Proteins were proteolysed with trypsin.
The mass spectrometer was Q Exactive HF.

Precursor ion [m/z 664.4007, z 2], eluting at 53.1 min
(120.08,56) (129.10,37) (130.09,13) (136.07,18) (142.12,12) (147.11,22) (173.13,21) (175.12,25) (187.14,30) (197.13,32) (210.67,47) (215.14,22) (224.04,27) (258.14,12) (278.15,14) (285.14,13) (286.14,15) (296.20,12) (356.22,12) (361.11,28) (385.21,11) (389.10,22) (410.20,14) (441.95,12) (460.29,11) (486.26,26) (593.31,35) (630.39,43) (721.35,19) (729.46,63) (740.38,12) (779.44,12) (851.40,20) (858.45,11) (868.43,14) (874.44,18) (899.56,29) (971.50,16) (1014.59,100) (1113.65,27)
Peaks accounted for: 175.12 y1, 460.29 y4, 630.39 y6, 729.46 y7, 899.56 y9, 1014.59 y10, 1113.65 y11, 215.14 b2, 486.26 b5, 197.13 b2-H2O, 296.20 b3-H2O, 187.14 a2, 286.14 int. N[Deamidated]GI, 385.21 int. VN[Deamidated]GI
Putative peptide: LTVN[Deamidated]GIVGLLATR 99%
Modified residues: deamidation on N4; Molecular formula: C59H106N16O18; Monoisotopic mass: 1326.7871 Da; Explained intensity: 45%; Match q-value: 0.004; Order not shown by the fragments: L1-T2, G8-L9, L10-T12